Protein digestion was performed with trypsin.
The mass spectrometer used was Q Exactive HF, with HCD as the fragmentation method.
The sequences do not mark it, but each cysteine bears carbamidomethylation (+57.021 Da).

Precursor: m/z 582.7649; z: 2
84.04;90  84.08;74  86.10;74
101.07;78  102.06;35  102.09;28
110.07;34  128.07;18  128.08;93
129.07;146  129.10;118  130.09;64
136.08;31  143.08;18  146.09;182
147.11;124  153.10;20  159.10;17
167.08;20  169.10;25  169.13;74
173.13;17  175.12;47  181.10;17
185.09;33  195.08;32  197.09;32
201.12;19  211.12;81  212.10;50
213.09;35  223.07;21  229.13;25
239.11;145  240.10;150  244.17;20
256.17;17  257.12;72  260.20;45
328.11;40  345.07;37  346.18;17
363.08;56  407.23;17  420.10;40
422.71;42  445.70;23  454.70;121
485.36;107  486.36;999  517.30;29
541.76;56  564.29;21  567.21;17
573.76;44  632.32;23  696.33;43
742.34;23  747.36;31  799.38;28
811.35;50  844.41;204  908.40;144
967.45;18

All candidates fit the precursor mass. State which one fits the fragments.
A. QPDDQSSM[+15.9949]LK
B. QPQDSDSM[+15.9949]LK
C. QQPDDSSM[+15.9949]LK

It is C, QQPDDSSM[+15.9949]LK. Compare the matched b and y ions: 3 for A, 5 for B and 8 for C.

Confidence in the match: 0.99
Assignments: 147.11 y1; 260.20 y2; 407.23 y3; 696.33 y6; 811.35 y7; 908.40 y8; 454.70 y8(2+); 257.12 b2; 129.10 y1-18; 130.09 y1-17; 517.30 y5-64; 632.32 y6-64; 747.36 y7-64; 844.41 y8-64; 422.71 y8-64(2+); 445.70 y8-18(2+); 239.11 b2-18; 240.10 b2-17; 567.21 b5-17; 101.07 a1; 229.13 a2; 573.76 p-18(2+); 328.11 internal PDD; 84.04 Imm-Q-17; 84.08 Imm-K-17; 86.10 Imm-L/I